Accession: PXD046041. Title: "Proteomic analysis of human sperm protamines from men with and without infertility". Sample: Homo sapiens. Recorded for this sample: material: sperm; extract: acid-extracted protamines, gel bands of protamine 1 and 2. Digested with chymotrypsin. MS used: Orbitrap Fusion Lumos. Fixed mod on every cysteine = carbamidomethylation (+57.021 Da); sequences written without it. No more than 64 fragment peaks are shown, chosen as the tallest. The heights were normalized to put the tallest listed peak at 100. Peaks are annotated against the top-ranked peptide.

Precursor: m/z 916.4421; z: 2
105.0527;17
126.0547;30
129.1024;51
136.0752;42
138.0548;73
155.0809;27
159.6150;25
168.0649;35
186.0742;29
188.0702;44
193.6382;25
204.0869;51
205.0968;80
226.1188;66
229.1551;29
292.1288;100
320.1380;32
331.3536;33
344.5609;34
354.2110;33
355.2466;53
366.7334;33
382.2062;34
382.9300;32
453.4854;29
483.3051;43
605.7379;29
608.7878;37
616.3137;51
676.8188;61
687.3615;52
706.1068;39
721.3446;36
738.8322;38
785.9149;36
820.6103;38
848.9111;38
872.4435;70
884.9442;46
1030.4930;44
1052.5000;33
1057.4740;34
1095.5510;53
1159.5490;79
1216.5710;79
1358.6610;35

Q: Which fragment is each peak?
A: {"y1 +W": 205.0968, "y2 +S": 292.1288, "y6": 616.3137, "b3 +RVV": 355.2466, "b4 +Q": 483.3051, "b6 +GM[Oxidation]": 687.3615, "b8 +GQ": 872.4435, "b10 +GT": 1030.4930, "b11 +E": 1159.5490, "b12 +G": 1216.5710, "b12^2": 608.7878, "b15^2 +PGA": 721.3446, "b11-64": 1095.5510, "b14-18^2": 676.8188, "internal PGA": 226.1188}

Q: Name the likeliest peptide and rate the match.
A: RVVQGM[Oxidation]GQGTEGPGAVSW
Probability: 99%
Close rivals: none close

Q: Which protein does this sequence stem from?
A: IQ domain-containing protein N (IQCN, Q9H0B3), residues 1079 to 1096.

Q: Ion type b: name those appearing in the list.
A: b3, b4, b6, b8, b10, b11, b12 and b15.